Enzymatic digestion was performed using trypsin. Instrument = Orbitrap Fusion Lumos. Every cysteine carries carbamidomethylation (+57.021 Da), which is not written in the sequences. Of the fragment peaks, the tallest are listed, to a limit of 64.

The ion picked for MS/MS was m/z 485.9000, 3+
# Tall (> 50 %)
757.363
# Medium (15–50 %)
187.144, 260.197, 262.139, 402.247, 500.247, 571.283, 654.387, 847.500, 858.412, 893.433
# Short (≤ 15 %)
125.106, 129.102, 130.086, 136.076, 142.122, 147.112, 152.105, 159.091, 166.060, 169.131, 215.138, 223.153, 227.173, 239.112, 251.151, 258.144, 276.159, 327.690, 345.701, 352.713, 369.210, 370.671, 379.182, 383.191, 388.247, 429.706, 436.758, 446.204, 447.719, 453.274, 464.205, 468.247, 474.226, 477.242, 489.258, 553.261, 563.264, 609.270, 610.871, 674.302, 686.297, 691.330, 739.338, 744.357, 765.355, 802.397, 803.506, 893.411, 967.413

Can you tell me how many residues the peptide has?
Residue count: 12.

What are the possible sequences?
- THIHFEQVSDDK (0.95)
- THLHFEQVSDDK (0.05)
The I/L forms fit the peaks equally well.

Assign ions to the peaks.
147.11	y1
262.14	y2
464.21	y4
563.26	y5
691.33	y6
239.11	b2
489.26	b4
765.36	b6
383.19	b6++
893.43	b7
129.10	y1-H2O
130.09	y1-NH3
674.30	y6-NH3

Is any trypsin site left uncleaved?
No, none.

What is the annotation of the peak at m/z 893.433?
m/z: 893.433 | Ion: b7 | Description: the first 7 residues (THIHFEQ), charge 1+

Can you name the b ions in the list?
b2, b4, b6 and b7.

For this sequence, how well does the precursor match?
The theoretical m/z is 485.9003, which gives an error of -0.6 ppm.